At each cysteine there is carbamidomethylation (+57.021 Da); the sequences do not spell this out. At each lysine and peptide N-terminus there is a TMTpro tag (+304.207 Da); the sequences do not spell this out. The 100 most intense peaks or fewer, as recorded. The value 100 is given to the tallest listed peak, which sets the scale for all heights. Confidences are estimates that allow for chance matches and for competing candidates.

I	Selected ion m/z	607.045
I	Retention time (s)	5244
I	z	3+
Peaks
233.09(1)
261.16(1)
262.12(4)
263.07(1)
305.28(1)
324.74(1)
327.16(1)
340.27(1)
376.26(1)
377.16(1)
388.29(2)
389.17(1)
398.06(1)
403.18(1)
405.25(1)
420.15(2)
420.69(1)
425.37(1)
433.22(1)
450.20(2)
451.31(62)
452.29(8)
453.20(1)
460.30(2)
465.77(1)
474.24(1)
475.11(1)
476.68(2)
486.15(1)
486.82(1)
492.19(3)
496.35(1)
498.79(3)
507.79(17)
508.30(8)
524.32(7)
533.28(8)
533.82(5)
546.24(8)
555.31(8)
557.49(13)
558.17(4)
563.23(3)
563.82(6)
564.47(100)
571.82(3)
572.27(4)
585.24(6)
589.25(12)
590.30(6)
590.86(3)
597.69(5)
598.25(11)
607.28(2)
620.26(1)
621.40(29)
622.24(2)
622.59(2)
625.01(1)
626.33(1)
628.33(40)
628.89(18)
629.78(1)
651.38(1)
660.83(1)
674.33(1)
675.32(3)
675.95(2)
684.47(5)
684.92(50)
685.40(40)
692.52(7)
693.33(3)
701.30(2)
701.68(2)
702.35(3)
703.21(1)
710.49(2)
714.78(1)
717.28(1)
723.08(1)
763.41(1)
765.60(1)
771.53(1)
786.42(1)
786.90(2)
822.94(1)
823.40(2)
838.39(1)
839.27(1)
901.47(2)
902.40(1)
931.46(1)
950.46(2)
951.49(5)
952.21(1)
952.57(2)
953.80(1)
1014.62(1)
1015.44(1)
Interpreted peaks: y2 or b8(2+) (564.47) | y1 (451.31) | b11(2+) (684.92) | b10(2+) (628.33) | y3 (621.40) | b7(2+) (507.79) | y1 13C (452.29) | b3 (546.24) | b8-H2O(2+) (555.31) | y4 (692.52) | y7(2+) (524.32) | b9-H2O(2+) (590.86) | b7-H2O(2+) (498.79) | b4 (675.32) | y4 13C (693.33) | y3 13C (622.24)
Peptide matches:
  AVAEPELLAGLK - high
Intensity explained: 59%
Cleavages seen: 8 of 11
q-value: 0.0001
Neutral mass: 1818.113 Da

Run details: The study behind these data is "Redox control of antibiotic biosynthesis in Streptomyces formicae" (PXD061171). Species: Streptomyces formicae. Protease for the digest: trypsin. Measured on Orbitrap Eclipse (CID). Fragment masses are of low resolution, good to about 0.5 m/z.